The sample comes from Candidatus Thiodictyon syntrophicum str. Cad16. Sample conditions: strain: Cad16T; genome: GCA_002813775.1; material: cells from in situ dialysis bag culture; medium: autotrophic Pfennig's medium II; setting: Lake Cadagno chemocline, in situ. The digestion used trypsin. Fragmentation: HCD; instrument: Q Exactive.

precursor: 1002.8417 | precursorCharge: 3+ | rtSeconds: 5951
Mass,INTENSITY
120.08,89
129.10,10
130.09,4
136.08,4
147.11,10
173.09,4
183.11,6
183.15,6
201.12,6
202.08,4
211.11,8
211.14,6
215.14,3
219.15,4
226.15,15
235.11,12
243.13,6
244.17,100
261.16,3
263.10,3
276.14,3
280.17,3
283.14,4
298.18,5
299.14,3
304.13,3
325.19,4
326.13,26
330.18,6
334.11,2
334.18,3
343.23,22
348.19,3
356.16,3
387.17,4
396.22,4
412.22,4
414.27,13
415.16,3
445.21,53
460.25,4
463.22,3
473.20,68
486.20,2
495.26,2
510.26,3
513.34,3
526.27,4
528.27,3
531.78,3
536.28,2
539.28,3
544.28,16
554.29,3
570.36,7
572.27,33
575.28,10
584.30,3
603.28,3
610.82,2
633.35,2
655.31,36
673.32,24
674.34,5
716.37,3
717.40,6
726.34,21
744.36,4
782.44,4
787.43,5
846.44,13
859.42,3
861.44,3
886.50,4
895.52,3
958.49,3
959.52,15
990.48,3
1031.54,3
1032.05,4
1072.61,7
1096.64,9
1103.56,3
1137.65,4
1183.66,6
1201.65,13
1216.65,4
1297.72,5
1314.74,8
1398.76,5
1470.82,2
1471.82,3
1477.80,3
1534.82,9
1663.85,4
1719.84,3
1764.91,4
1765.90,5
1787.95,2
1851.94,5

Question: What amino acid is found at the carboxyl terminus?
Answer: That is lysine (K).

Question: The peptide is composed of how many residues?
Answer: Number of residues: 28.

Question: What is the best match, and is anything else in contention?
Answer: [Gln->pyro-Glu]-QVDFVTASNPLSTEGYIEIIEM[Oxidation]GVAVPK (0.99)

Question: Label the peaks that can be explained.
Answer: immonium F (120.08); y1-H2O (129.10); y1-NH3 (130.09); immonium Y (136.08); y1 (147.11); TA internal (173.09); a2 (183.11); PL-CO internal (183.15); VT internal (201.12); SN internal (202.08); b2 (211.11); PL internal (211.14); IE-CO internal (215.14); y2-H2O (226.15); DF-CO internal (235.11); IE internal (243.13); y2 (244.17); DF internal (263.10); PLS-H2O internal (280.17); PLS internal (298.18); SNP internal (299.14); M[Oxidation]GV internal (304.13); NPL internal (325.19); b3 (326.13); FVT-H2O internal (330.18); EM[Oxidation]G internal (334.11); GYI internal (334.18); y3 (343.23); FVT internal (348.19); SNPL internal (412.22); y4 (414.27); a4 (445.21); DFVT internal (463.22); b4 (473.20); y5 (513.34); PLSTE internal (528.27); a5 (544.28); y6 (570.36); b5 (572.27); b6-H2O (655.31); b6 (673.32); a7 (716.37); y7 (717.40); b7-H2O (726.34); b7 (744.36); y8-CH4SO (782.44); y8 (846.44); y9-CH4SO (895.52); y9 (959.52); y19++ (1031.54); y19++ M+1 (1032.05); y10 (1072.61); y11-CH4SO (1137.65); y11 (1201.65); y12-NH3 (1297.72); y12 (1314.74); y14-CH4SO (1470.82); y14-CH4SO M+1 (1471.82); y13 (1477.80); y14 (1534.82); y15 (1663.85); y16 (1764.91); y16 M+1 (1765.90); y17-CH4SO (1787.95); y17 (1851.94)

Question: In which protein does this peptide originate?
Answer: Uncharacterized protein (THSYN_28855, A0A2K8UG91), residues 131 to 158.